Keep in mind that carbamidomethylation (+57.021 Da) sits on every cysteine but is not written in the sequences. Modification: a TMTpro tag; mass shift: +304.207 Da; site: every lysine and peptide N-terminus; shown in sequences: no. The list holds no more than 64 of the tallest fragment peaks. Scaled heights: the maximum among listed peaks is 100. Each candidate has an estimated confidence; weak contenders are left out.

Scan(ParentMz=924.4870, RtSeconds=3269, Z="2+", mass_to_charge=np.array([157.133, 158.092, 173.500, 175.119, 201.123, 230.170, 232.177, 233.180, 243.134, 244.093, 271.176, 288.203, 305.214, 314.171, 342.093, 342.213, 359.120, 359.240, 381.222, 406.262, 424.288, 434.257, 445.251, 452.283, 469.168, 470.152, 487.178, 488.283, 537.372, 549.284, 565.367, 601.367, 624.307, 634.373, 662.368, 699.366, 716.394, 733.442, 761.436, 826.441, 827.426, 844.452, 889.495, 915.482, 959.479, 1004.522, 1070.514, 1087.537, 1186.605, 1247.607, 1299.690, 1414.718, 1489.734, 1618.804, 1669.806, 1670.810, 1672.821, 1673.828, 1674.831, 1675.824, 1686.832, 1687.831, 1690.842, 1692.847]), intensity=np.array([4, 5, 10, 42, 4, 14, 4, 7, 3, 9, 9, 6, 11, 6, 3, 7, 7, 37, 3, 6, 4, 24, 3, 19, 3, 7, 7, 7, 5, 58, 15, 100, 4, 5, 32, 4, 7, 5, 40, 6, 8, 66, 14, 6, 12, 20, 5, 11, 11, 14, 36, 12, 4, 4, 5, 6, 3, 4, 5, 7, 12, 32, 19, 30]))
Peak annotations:
- 158.09: y_1-NH3
- 175.12: y_1
- 243.13: internal-LE
- 244.09: internal-QD
- 271.18: y_2-NH3
- 288.20: y_2
- 305.21: whole tag
- 314.17: internal-LEA
- 342.21: y_3-NH3
- 359.12: internal-DQD
- 359.24: y_3
- 406.26: a_1
- 434.26: b_1
- 487.18: internal-QDQD
- 488.28: y_4
- 549.28: b_2
- 601.37: y_5
- 634.37: a_3
- 662.37: b_3
- 699.37: y_6-NH3
- 716.39: y_6
- 733.44: a_4
- 761.44: b_4
- 826.44: y_7-H2O
- 827.43: y_7-NH3
- 844.45: y_7
- 889.50: b_5
- 915.48: p-H2O^2
- 959.48: y_8
- 1004.52: b_6
- 1070.51: y_9-NH3
- 1087.54: y_9
- 1186.61: y_10
- 1247.61: b_8
- 1299.69: y_11
- 1414.72: y_12
- 1489.73: b_10
Rank 1: EDLVQDQDLEAIR (99%)
Chemical formula: C72[13C]7H131N19[15N]2O29
Precursor error: -0.1 ppm
Explained intensity: 74%
Cleavages seen: 12 of 12
Protein: Zyg-11 related, cell cycle regulator (Zer1, A0ABK0LLN4)
Protein positions: 196-208

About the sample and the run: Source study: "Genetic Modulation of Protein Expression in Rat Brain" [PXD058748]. The origin of the sample is Rattus norvegicus. Sample details: material: whole brain. Digestion enzyme: trypsin. Acquisition: HCD on Orbitrap Fusion.